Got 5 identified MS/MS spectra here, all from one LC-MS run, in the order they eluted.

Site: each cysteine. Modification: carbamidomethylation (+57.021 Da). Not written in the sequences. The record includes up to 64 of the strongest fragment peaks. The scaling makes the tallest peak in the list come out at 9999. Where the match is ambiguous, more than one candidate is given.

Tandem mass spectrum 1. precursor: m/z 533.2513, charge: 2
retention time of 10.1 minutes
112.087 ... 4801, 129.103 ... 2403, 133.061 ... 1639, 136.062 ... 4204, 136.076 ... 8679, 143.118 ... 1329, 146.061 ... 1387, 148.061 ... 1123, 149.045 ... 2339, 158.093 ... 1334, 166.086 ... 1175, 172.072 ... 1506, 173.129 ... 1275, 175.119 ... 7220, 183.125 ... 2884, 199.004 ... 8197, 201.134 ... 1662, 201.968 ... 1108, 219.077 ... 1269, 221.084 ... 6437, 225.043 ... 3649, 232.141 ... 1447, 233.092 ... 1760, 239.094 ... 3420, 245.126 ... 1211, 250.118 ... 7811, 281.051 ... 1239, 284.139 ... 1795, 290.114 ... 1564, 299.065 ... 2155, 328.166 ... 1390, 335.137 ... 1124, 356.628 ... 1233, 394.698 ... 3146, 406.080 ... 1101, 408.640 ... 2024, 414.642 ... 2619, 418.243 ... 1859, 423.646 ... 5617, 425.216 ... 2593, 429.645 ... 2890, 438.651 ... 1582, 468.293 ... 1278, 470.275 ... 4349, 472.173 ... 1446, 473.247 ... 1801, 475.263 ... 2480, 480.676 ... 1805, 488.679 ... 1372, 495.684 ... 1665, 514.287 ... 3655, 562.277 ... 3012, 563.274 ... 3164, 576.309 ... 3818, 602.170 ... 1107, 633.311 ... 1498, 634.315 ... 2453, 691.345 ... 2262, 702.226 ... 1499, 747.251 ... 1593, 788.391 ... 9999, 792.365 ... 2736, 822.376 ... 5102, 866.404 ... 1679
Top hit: NYPDTQATR
P(correct): 99%
Lower-ranked matches: none close
Calculated mass: 1064.4887 Da; Precursor mass error: -0.6 ppm; Intensity explained: 29%; Residues the ladder does not order: N1-Y2, Q6-T8
Interpreted peaks:
112.087 ... 4801 (imm R-17), 129.103 ... 2403 (?), 133.061 ... 1639 (?), 136.062 ... 4204 (?), 136.076 ... 8679 (imm Y), 143.118 ... 1329 (?), 146.061 ... 1387 (?), 148.061 ... 1123 (?), 149.045 ... 2339 (?), 158.093 ... 1334 (y1-17), 166.086 ... 1175 (?), 172.072 ... 1506 (?), 173.129 ... 1275 (?), 175.119 ... 7220 (y1), 183.125 ... 2884 (?), 199.004 ... 8197 (?), 201.134 ... 1662 (?), 201.968 ... 1108 (?), 219.077 ... 1269 (?), 221.084 ... 6437 (?), 225.043 ... 3649 (?), 232.141 ... 1447 (?), 233.092 ... 1760 (?), 239.094 ... 3420 (?), 245.126 ... 1211 (?), 250.118 ... 7811 (a2), 281.051 ... 1239 (?), 284.139 ... 1795 (?), 290.114 ... 1564 (?), 299.065 ... 2155 (?), 328.166 ... 1390 (?), 335.137 ... 1124 (?), 356.628 ... 1233 (?), 394.698 ... 3146 (y7^2+), 406.080 ... 1101 (?), 408.640 ... 2024 (?), 414.642 ... 2619 (?), 418.243 ... 1859 (?), 423.646 ... 5617 (?), 425.216 ... 2593 (?), 429.645 ... 2890 (?), 438.651 ... 1582 (?), 468.293 ... 1278 (?), 470.275 ... 4349 (?), 472.173 ... 1446 (?), 473.247 ... 1801 (?), 475.263 ... 2480 (y4), 480.676 ... 1805 (?), 488.679 ... 1372 (?), 495.684 ... 1665 (?), 514.287 ... 3655 (?), 562.277 ... 3012 (?), 563.274 ... 3164 (?), 576.309 ... 3818 (y5), 602.170 ... 1107 (?), 633.311 ... 1498 (?), 634.315 ... 2453 (?), 691.345 ... 2262 (y6), 702.226 ... 1499 (?), 747.251 ... 1593 (?), 788.391 ... 9999 (y7), 792.365 ... 2736 (?), 822.376 ... 5102 (?), 866.404 ... 1679 (?)

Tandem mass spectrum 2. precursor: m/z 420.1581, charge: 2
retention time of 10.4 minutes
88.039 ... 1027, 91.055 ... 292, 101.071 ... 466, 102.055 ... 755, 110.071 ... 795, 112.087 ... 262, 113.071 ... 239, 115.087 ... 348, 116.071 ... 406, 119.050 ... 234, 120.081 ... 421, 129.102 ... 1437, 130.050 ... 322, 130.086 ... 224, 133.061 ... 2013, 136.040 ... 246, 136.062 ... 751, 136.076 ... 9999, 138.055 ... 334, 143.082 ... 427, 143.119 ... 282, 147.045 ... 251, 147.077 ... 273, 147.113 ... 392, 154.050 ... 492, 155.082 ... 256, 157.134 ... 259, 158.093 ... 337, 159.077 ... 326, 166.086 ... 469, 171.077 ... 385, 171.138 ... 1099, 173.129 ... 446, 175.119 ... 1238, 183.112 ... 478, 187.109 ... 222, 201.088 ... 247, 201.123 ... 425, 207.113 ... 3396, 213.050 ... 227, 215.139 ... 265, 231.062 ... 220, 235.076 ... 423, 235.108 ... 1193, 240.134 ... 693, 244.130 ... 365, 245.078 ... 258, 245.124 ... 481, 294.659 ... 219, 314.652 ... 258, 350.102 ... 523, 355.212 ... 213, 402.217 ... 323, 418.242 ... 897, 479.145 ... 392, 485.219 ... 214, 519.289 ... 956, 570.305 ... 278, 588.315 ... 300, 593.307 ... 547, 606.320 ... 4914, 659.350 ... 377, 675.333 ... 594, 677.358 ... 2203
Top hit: SM(ox)DELDN
P(correct): 90%
Lower-ranked matches: none close
Calculated mass: 838.3015 Da; Precursor mass error: +0.2 ppm; Intensity explained: 12%; Residues the ladder does not order: S1-M2, L5-D6
Interpreted peaks:
88.039 ... 1027 (imm D), 91.055 ... 292 (?), 101.071 ... 466 (?), 102.055 ... 755 (imm E), 110.071 ... 795 (?), 112.087 ... 262 (?), 113.071 ... 239 (?), 115.087 ... 348 (?), 116.071 ... 406 (?), 119.050 ... 234 (?), 120.081 ... 421 (?), 129.102 ... 1437 (?), 130.050 ... 322 (?), 130.086 ... 224 (?), 133.061 ... 2013 (y1), 136.040 ... 246 (?), 136.062 ... 751 (?), 136.076 ... 9999 (?), 138.055 ... 334 (?), 143.082 ... 427 (?), 143.119 ... 282 (?), 147.045 ... 251 (?), 147.077 ... 273 (?), 147.113 ... 392 (?), 154.050 ... 492 (?), 155.082 ... 256 (?), 157.134 ... 259 (?), 158.093 ... 337 (?), 159.077 ... 326 (?), 166.086 ... 469 (?), 171.077 ... 385 (b2-64), 171.138 ... 1099 (?), 173.129 ... 446 (?), 175.119 ... 1238 (?), 183.112 ... 478 (?), 187.109 ... 222 (?), 201.088 ... 247 (?), 201.123 ... 425 (?), 207.113 ... 3396 (?), 213.050 ... 227 (?), 215.139 ... 265 (?), 231.062 ... 220 (y2-17), 235.076 ... 423 (b2), 235.108 ... 1193 (?), 240.134 ... 693 (?), 244.130 ... 365 (?), 245.078 ... 258 (?), 245.124 ... 481 (?), 294.659 ... 219 (?), 314.652 ... 258 (?), 350.102 ... 523 (b3), 355.212 ... 213 (?), 402.217 ... 323 (?), 418.242 ... 897 (?), 479.145 ... 392 (b4), 485.219 ... 214 (?), 519.289 ... 956 (?), 570.305 ... 278 (?), 588.315 ... 300 (?), 593.307 ... 547 (?), 606.320 ... 4914 (?), 659.350 ... 377 (?), 675.333 ... 594 (?), 677.358 ... 2203 (?)

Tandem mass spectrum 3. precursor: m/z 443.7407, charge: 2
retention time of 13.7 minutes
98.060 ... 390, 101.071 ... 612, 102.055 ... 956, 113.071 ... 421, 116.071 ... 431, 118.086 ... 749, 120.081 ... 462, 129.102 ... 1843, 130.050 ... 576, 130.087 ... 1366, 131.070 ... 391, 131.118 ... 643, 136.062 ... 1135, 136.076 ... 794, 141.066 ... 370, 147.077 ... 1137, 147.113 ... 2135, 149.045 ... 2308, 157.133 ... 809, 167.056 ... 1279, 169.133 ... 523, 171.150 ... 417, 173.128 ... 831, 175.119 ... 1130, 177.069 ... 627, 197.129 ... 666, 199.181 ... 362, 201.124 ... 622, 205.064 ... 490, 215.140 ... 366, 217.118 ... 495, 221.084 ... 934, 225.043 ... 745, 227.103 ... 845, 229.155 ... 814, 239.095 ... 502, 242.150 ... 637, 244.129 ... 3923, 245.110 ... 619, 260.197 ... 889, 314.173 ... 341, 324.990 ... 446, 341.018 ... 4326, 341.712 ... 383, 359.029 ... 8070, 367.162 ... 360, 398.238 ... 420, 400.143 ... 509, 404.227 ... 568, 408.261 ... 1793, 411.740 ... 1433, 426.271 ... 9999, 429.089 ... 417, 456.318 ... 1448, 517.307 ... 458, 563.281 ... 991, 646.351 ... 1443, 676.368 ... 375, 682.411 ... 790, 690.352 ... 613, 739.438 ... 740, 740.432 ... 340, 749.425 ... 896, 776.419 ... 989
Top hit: M(ox)GPEPVIK
P(correct): 90%
Lower-ranked matches: none close
Calculated mass: 885.4630 Da; Precursor mass error: +4.3 ppm; Intensity explained: 21%; Residues the ladder does not order: P3-E4, P5-V6
Interpreted peaks:
98.060 ... 390 (?), 101.071 ... 612 (?), 102.055 ... 956 (imm E), 113.071 ... 421 (?), 116.071 ... 431 (?), 118.086 ... 749 (?), 120.081 ... 462 (?), 129.102 ... 1843 (y1-18), 130.050 ... 576 (?), 130.087 ... 1366 (y1-17), 131.070 ... 391 (?), 131.118 ... 643 (?), 136.062 ... 1135 (?), 136.076 ... 794 (?), 141.066 ... 370 (b2-64), 147.077 ... 1137 (?), 147.113 ... 2135 (y1), 149.045 ... 2308 (?), 157.133 ... 809 (?), 167.056 ... 1279 (?), 169.133 ... 523 (?), 171.150 ... 417 (?), 173.128 ... 831 (?), 175.119 ... 1130 (?), 177.069 ... 627 (a2), 197.129 ... 666 (?), 199.181 ... 362 (?), 201.124 ... 622 (?), 205.064 ... 490 (b2), 215.140 ... 366 (?), 217.118 ... 495 (?), 221.084 ... 934 (?), 225.043 ... 745 (?), 227.103 ... 845 (?), 229.155 ... 814 (?), 239.095 ... 502 (?), 242.150 ... 637 (?), 244.129 ... 3923 (?), 245.110 ... 619 (?), 260.197 ... 889 (y2), 314.173 ... 341 (?), 324.990 ... 446 (?), 341.018 ... 4326 (?), 341.712 ... 383 (y6^2+), 359.029 ... 8070 (?), 367.162 ... 360 (b4-64), 398.238 ... 420 (?), 400.143 ... 509 (?), 404.227 ... 568 (?), 408.261 ... 1793 (?), 411.740 ... 1433 (parent-64^2+), 426.271 ... 9999 (?), 429.089 ... 417 (?), 456.318 ... 1448 (y4), 517.307 ... 458 (?), 563.281 ... 991 (b6-64), 646.351 ... 1443 (?), 676.368 ... 375 (b7-64), 682.411 ... 790 (y6), 690.352 ... 613 (?), 739.438 ... 740 (y7), 740.432 ... 340 (?), 749.425 ... 896 (?), 776.419 ... 989 (?)

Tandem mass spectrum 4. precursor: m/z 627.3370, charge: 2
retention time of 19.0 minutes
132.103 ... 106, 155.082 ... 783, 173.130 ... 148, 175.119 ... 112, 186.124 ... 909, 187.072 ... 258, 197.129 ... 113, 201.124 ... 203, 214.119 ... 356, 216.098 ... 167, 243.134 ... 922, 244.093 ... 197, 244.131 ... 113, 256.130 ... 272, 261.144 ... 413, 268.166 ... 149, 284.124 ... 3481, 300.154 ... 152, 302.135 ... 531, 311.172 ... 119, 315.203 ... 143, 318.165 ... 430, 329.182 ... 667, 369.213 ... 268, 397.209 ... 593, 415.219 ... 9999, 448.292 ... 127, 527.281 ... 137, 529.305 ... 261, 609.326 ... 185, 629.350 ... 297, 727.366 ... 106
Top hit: ATLAAVAEPDPAK
P(correct): 90%
Lower-ranked matches: none close
Calculated mass: 1252.6663 Da; Precursor mass error: -5.5 ppm; Intensity explained: 7%; Residues the ladder does not order: A1-V6, A7-E8, P9-D10, P11-K13
Interpreted peaks:
132.103 ... 106 (?), 155.082 ... 783 (b2-18), 173.130 ... 148 (?), 175.119 ... 112 (?), 186.124 ... 909 (?), 187.072 ... 258 (?), 197.129 ... 113 (?), 201.124 ... 203 (y2-17), 214.119 ... 356 (?), 216.098 ... 167 (?), 243.134 ... 922 (?), 244.093 ... 197 (?), 244.131 ... 113 (?), 256.130 ... 272 (?), 261.144 ... 413 (?), 268.166 ... 149 (b3-18), 284.124 ... 3481 (?), 300.154 ... 152 (?), 302.135 ... 531 (?), 311.172 ... 119 (?), 315.203 ... 143 (y3), 318.165 ... 430 (?), 329.182 ... 667 (?), 369.213 ... 268 (?), 397.209 ... 593 (?), 415.219 ... 9999 (?), 448.292 ... 127 (?), 527.281 ... 137 (y5), 529.305 ... 261 (?), 609.326 ... 185 (?), 629.350 ... 297 (?), 727.366 ... 106 (y7)

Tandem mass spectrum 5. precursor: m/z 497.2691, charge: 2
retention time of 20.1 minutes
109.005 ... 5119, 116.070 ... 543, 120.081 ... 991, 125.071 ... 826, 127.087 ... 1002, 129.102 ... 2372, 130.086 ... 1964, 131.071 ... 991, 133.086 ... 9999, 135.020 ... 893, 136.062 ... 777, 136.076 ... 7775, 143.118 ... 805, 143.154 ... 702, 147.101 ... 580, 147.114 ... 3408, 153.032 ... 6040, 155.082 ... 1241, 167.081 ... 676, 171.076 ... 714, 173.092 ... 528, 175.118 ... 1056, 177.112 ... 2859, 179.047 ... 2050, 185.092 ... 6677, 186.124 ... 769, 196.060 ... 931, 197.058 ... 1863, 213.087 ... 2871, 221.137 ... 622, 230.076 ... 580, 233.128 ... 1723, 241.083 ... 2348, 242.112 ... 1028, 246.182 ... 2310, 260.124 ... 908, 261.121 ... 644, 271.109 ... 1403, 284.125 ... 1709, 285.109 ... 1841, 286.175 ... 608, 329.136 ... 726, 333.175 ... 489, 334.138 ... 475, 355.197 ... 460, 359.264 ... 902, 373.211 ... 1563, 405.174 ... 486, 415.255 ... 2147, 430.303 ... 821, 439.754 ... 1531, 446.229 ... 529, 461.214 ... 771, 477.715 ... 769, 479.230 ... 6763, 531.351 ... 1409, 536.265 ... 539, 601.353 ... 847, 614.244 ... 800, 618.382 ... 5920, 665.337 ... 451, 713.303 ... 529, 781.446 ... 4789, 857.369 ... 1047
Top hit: DPYSTALVK
P(correct): 99%
Lower-ranked matches: none close
Calculated mass: 992.5179 Da; Precursor mass error: +5.8 ppm; Intensity explained: 41%; Residues the ladder does not order: none
Interpreted peaks:
109.005 ... 5119 (?), 116.070 ... 543 (?), 120.081 ... 991 (?), 125.071 ... 826 (?), 127.087 ... 1002 (?), 129.102 ... 2372 (y1-18), 130.086 ... 1964 (y1-17), 131.071 ... 991 (?), 133.086 ... 9999 (?), 135.020 ... 893 (?), 136.062 ... 777 (?), 136.076 ... 7775 (imm Y), 143.118 ... 805 (?), 143.154 ... 702 (?), 147.101 ... 580 (?), 147.114 ... 3408 (y1), 153.032 ... 6040 (?), 155.082 ... 1241 (?), 167.081 ... 676 (?), 171.076 ... 714 (?), 173.092 ... 528 (?), 175.118 ... 1056 (?), 177.112 ... 2859 (?), 179.047 ... 2050 (?), 185.092 ... 6677 (a2), 186.124 ... 769 (?), 196.060 ... 931 (?), 197.058 ... 1863 (?), 213.087 ... 2871 (b2), 221.137 ... 622 (?), 230.076 ... 580 (?), 233.128 ... 1723 (?), 241.083 ... 2348 (?), 242.112 ... 1028 (STA-18 internal), 246.182 ... 2310 (y2), 260.124 ... 908 (STA internal), 261.121 ... 644 (?), 271.109 ... 1403 (?), 284.125 ... 1709 (?), 285.109 ... 1841 (?), 286.175 ... 608 (TAL internal), 329.136 ... 726 (?), 333.175 ... 489 (?), 334.138 ... 475 (?), 355.197 ... 460 (?), 359.264 ... 902 (y3), 373.211 ... 1563 (STAL internal), 405.174 ... 486 (?), 415.255 ... 2147 (?), 430.303 ... 821 (y4), 439.754 ... 1531 (y8^2+), 446.229 ... 529 (?), 461.214 ... 771 (?), 477.715 ... 769 (?), 479.230 ... 6763 (?), 531.351 ... 1409 (y5), 536.265 ... 539 (?), 601.353 ... 847 (y6-17), 614.244 ... 800 (?), 618.382 ... 5920 (y6), 665.337 ... 451 (?), 713.303 ... 529 (?), 781.446 ... 4789 (y7), 857.369 ... 1047 (?)

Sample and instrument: enzyme=trypsin. Tandem mass spectra were obtained on Orbitrap Exploris 240 by means of HCD fragmentation.